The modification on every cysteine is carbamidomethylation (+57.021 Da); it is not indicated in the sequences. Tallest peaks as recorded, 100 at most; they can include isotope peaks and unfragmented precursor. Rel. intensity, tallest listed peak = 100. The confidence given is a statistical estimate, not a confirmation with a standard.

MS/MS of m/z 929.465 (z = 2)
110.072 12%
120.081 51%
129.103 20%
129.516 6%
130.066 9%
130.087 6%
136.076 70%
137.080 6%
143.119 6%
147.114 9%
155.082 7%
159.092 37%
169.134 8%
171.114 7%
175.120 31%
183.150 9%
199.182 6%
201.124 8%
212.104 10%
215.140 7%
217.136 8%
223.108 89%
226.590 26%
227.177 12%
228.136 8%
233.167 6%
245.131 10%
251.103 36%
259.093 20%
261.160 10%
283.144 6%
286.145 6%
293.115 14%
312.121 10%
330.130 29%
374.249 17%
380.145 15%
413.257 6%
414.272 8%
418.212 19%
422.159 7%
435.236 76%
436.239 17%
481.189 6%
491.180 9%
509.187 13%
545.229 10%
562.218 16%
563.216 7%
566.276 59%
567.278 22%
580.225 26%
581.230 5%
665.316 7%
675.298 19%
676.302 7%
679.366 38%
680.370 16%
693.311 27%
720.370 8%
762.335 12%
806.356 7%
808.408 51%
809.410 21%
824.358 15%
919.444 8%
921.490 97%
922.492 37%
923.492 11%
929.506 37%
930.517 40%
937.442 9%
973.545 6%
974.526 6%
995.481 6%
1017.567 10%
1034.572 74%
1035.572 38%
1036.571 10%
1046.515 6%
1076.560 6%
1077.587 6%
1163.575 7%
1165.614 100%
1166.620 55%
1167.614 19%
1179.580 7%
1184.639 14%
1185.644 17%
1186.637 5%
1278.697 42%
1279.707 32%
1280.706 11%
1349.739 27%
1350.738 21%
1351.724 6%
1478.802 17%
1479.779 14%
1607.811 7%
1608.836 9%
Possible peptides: {"SYEEALMILELMPYR": "confident"}
PTMs: none
Chemical formula: C84H132N18O25S2
Theoretical neutral mass: 1856.9052 Da
Observed mass: 1856.915 Da
Fragment ions: 1165.614 y9+, 921.490 y7+, 223.108 a2+, 435.236 y3+, 1034.572 y8+, 136.076 immonium Y, 566.276 y4+, 1166.620 y9+ 13C, 808.408 y6+, 1278.697 y10+, 679.366 y5+, 1035.572 y8+ 13C, 922.492 y7+ 13C, 251.103 b2+, 1279.707 y10+ 13C, 175.120 y1+, 330.130 internal-EEA, 693.311 b6+, 1349.739 y11+, 580.225 b5+, 567.278 y4+ 13C, 809.410 y6+ 13C, 1350.738 y11+ 13C, 259.093 internal-EE, 1167.614 y9+ 13C2, 675.298 b6-H2O+, 418.212 y3-NH3+, 436.239 y3+ 13C, 1478.802 y12+, 562.218 b5-H2O+, 680.370 y5+ 13C, 824.358 b7+, 380.145 b3+, 293.115 internal-YE, 509.187 b4+, 227.177 internal-IL, 923.492 y7+ 13C2, 1280.706 y10+ 13C2, 245.131 internal-LM, 1036.571 y8+ 13C2, 312.121 internal-EEA-H2O, 937.442 b8+, 491.180 b4-H2O+, 217.136 internal-LM-CO, 919.444 b8-H2O+, 422.159 internal-YEE, 806.356 b7-H2O+, 1179.580 b10+, 563.216 b5-H2O+ 13C, 1607.811 y13+, 676.302 b6-H2O+ 13C, 665.316 a6+, 199.182 internal-IL-CO, 137.080 immonium Y 13C, 581.230 b5+ 13C

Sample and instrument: The sample was obtained from Arabidopsis thaliana. Cleaved with trypsin. Spectra were acquired by HCD fragmentation; the instrument was Orbitrap Exploris 240.